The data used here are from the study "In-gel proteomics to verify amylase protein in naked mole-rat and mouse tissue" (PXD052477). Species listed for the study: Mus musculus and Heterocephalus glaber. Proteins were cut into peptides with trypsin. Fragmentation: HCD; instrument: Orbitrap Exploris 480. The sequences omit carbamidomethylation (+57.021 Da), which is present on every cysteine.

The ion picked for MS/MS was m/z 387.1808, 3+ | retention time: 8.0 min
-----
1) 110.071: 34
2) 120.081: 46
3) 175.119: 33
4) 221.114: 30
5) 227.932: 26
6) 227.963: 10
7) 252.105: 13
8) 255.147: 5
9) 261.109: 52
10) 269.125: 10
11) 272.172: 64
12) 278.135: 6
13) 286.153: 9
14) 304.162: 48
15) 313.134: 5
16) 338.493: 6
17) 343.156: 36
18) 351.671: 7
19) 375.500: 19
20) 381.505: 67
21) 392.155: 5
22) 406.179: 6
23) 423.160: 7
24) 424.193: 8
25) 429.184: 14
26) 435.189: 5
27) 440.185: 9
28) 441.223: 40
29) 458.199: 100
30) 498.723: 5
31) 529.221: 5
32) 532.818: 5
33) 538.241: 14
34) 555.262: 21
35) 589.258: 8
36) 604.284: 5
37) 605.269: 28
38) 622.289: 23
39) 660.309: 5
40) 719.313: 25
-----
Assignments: 110.071 -> H immonium; 120.081 -> F immonium; 175.119 -> y1; 221.114 -> y3(2+); 269.125 -> b2-NH3; 278.135 -> y4(2+); 286.153 -> b2; 304.162 -> y2; 343.156 -> y5-NH3(2+); 351.671 -> y5(2+); 381.505 -> prec-NH3(3+); 424.193 -> y3-NH3; 429.184 -> y7-NH3(2+); 440.185 -> b4-H2O; 441.223 -> y3; 458.199 -> b4; 538.241 -> y4-NH3; 555.262 -> y4; 605.269 -> b5; 719.313 -> b6
Assignment: ERGDFNHER (99%)
Chemical formula: C47H70N18O17 | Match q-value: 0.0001 | Organism: Heterocephalus glaber | Residues the ladder does not order: E1-R2, G3-D4